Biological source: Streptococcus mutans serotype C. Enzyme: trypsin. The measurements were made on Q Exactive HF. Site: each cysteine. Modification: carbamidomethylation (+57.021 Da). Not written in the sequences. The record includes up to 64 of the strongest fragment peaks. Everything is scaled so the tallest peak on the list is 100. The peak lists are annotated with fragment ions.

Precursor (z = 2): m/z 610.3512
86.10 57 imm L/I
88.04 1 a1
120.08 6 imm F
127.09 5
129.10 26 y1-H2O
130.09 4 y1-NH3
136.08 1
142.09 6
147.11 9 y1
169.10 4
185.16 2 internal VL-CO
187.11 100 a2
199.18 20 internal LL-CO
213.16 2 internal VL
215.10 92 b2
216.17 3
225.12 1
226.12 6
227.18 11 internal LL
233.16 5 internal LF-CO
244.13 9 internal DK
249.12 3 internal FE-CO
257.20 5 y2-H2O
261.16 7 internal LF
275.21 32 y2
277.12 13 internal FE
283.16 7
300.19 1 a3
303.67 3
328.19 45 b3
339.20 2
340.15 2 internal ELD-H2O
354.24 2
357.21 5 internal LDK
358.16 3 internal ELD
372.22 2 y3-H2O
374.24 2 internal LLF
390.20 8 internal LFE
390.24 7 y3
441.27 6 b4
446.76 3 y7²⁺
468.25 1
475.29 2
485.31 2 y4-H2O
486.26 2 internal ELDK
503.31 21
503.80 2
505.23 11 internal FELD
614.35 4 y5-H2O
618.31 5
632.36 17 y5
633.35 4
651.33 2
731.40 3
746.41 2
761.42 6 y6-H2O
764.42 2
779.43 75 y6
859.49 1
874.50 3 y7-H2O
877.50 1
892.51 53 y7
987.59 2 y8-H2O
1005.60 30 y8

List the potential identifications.
1. DVLLFELDKK - 99%

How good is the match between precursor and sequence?
The calculated m/z is 610.3503, so the error is +1.5 ppm.

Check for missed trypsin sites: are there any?
1, on the C-terminal side of K9.